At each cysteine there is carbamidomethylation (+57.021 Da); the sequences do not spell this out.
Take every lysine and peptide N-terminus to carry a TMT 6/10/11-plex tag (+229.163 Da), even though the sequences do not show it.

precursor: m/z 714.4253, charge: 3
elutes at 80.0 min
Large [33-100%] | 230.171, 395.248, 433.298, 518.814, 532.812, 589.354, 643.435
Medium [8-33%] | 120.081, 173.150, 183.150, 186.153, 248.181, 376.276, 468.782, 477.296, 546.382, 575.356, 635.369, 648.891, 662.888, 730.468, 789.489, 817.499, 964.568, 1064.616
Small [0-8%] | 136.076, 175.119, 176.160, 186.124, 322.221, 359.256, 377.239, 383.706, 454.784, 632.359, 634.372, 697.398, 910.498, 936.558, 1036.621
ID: SKDFQLFSSPLGK, 0.99
PTMs: only the fixed ones
Theoretical neutral mass: 2140.2501 Da
Error: +1.9 ppm
Cleavages seen: 10 of 12
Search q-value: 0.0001
Organism: Mus musculus
Ions assigned: 120.081 immonium F | 230.171 whole tag | 322.221 y4++ | 376.276 y1 | 395.248 b3++ | 433.298 y2 | 468.782 b4++ | 532.812 b5++ | 546.382 y3 | 589.354 b6++ | 643.435 y4 | 662.888 b7++ | 697.398 b8-H2O++ | 730.468 y5 | 789.489 b3 | 817.499 y6 | 936.558 b4 | 964.568 y7 | 1036.621 a5 | 1064.616 b5

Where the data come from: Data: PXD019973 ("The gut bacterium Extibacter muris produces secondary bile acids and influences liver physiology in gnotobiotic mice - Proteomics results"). Species of origin: Mus musculus. Mice were colonized from birth with the minimal microbiota Oligo-MM with or without Extibacter muris and fed a low-fat or high-fat diet for eight weeks. Liver proteomes were measured by TMT-labelled untargeted proteomics to assess the effect of E. muris colonization. The proteins had been digested by trypsin. Data acquired on Q Exactive HF.